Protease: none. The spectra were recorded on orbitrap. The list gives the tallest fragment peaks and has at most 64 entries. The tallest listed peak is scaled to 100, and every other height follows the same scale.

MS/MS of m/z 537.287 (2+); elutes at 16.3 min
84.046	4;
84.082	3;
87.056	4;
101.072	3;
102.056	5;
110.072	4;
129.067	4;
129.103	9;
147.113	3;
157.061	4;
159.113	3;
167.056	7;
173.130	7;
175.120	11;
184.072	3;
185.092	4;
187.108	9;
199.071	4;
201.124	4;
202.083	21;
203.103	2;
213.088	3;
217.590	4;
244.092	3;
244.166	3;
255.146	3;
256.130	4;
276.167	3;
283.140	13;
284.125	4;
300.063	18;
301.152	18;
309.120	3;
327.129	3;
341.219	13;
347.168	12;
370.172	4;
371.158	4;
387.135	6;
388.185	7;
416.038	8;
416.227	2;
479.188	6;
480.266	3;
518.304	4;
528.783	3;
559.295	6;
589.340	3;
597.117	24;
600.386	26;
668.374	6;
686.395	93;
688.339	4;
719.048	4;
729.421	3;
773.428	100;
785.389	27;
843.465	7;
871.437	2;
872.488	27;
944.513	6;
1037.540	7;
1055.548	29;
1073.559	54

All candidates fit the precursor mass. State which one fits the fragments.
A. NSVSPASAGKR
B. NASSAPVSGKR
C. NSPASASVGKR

A. Matched b and y fragment ions: 10 for A, 2 for B and 5 for C.

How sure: secure
Fragment ions:
175.120,y1
518.304,y5
589.340,y6
686.395,y7
773.428,y8
872.488,y9
480.266,y10^2+
202.083,b2
301.152,b3
388.185,b4
668.374,y7-H2O
184.072,b2-H2O
283.140,b3-H2O
284.125,b3-NH3
370.172,b4-H2O
371.158,b4-NH3
87.056,a1
528.783,p-NH3^2+
101.072,int AG-CO
129.067,int AG
159.113,int SV-CO
185.092,int SP
187.108,int SV
256.130,int SPA
84.082,immonium K-NH3